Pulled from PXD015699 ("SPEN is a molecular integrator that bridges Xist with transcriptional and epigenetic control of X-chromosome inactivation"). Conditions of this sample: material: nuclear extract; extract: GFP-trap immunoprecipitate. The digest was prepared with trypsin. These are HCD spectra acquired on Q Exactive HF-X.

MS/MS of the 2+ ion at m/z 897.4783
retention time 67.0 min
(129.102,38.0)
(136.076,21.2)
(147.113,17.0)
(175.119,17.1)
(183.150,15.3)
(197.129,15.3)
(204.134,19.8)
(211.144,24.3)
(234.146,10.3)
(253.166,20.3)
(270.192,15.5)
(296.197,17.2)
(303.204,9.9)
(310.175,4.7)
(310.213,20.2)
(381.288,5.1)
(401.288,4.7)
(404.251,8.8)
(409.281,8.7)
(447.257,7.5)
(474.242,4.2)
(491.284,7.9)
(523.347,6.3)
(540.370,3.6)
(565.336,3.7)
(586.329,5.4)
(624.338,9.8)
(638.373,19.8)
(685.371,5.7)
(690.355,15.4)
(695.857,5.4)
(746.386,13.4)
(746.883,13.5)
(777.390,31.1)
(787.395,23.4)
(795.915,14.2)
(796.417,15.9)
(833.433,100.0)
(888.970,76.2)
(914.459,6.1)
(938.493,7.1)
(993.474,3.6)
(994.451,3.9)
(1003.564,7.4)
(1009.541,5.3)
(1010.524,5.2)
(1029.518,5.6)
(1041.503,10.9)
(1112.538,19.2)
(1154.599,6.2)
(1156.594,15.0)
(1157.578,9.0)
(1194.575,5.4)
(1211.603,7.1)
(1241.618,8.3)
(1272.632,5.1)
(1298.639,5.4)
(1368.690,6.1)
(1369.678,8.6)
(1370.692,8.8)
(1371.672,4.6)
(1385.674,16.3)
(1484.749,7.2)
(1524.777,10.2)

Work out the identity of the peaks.
147.113 = y1, 234.146 = y2, 404.251 = y4, 624.338 = y6, 938.493 = y10, 1041.503 = y11, 1112.538 = y12, 1211.603 = y13, 1298.639 = y14, 1385.674 = y15, 1484.749 = y16, 211.144 = b2, 310.213 = b3, 409.281 = b4, 129.102 = y1-H2O, 1194.575 = y13-NH3, 565.336 = b6-H2O, 183.150 = a2, 381.288 = a4, 888.970 = p-NH3++, 296.197 = int(PVV), 136.076 = imm Y

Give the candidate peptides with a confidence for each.
LPVVSSVACGASVGYAVSK
ID confidence: 0.99

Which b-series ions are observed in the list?
b2, b3 and b4.

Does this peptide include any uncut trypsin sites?
Zero missed sites.

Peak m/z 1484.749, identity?
Identity of m/z 1484.749: y16 - the last 16 residues (VSSVACGASVGYAVSK), charge 1+.